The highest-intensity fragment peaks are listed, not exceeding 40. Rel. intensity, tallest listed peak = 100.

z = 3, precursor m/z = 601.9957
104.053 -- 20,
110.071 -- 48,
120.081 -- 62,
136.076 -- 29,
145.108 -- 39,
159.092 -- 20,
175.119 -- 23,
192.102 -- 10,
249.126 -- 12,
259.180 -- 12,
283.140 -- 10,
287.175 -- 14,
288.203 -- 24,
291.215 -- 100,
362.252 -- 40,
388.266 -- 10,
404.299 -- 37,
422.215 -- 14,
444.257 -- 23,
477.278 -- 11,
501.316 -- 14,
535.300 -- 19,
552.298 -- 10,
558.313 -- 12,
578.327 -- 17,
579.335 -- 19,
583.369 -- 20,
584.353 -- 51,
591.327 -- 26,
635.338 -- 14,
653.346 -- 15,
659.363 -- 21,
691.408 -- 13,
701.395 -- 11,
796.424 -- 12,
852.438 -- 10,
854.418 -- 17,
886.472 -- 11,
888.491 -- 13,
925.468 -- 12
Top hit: (+144.10)-IMYTILEHTFHVR, 99%
Mods: an iTRAQ 4-plex tag on the N-terminus
Formula: C81[13C]3H130N21[15N]O20S
Precursor mass error: +1.6 ppm
Cleavages seen: 7 of 12
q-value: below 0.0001
From protein: Glycine--tRNA ligase (Gars1, Q9CZD3)
Position in protein: 574-586
Residues whose order the peaks leave open: I1-Y3, F10-V12
Annotated peaks:
- imm M, 104.053
- imm H, 110.071
- imm F, 120.081
- imm Y, 136.076
- cleaved tag, 145.108
- y1, 175.119
- b3, 552.298
- y4, 558.313
- b4-H2O, 635.338
- b4, 653.346
- y5, 659.363
- y6, 796.424
- y7, 925.468

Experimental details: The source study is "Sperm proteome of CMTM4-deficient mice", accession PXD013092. Source organism: Mus musculus. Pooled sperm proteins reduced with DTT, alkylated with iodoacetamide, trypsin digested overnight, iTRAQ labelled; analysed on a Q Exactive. Recorded for this sample: material: sperm; itraq mix: Cmtm4 knockout and wild type. Digest: trypsin. The peptides were measured on Q Exactive.